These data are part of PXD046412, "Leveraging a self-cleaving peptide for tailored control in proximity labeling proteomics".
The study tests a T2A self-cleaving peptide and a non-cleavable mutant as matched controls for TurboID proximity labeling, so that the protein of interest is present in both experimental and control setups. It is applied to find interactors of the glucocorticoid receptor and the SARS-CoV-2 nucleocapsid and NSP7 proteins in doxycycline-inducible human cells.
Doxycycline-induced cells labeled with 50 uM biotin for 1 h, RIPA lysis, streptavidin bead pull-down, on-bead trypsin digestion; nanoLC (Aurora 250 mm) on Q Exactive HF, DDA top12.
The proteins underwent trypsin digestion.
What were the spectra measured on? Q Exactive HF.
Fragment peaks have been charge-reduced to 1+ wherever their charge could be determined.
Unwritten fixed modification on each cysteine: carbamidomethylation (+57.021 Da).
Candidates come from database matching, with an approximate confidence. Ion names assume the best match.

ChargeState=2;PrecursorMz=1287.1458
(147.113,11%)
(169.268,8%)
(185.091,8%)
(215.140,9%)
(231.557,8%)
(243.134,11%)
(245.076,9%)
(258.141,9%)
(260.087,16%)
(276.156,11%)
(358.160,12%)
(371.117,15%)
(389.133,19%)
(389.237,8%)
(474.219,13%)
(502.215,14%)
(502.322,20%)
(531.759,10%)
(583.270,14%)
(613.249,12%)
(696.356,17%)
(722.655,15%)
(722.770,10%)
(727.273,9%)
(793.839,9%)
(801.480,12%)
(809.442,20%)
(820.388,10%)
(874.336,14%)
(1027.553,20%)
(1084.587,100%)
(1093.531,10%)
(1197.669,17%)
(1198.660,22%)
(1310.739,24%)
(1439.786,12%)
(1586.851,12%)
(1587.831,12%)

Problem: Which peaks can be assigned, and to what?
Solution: y1 +K 147.11; y2 +E 276.16; y3 +I 389.24; y4 +L 502.32; y7 +GLE 801.48; y9 +PE 1027.55; y10 +G 1084.59; y11 +L 1197.67; y12 +L 1310.74; y13 +E 1439.79; y14 +F 1586.85; b3 +SGD 260.09; b4 +E 389.13; b5 +L 502.22; b8 +QDE 874.34; y2-H2O 258.14; b4-H2O 371.12; b6-NH3 613.25; a5 474.22; EL-CO internal 215.14; EL internal 243.13; DE internal 245.08; DEL internal 358.16

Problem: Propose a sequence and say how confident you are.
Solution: SGDELQDELFELLGPEGLELIEK, 0.99

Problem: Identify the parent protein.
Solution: Activating signal cointegrator 1 complex subunit 3 (ASCC3, Q8N3C0), residues 260 to 282.

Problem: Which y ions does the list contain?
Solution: y1, y2, y3, y4, y7, y9, y10, y11, y12, y13 and y14.

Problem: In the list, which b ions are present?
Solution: b3, b4, b5 and b8.

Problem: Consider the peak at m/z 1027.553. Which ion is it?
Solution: The signal at m/z 1027.553 corresponds to y9, namely the last 9 residues (PEGLELIEK), charge 1+.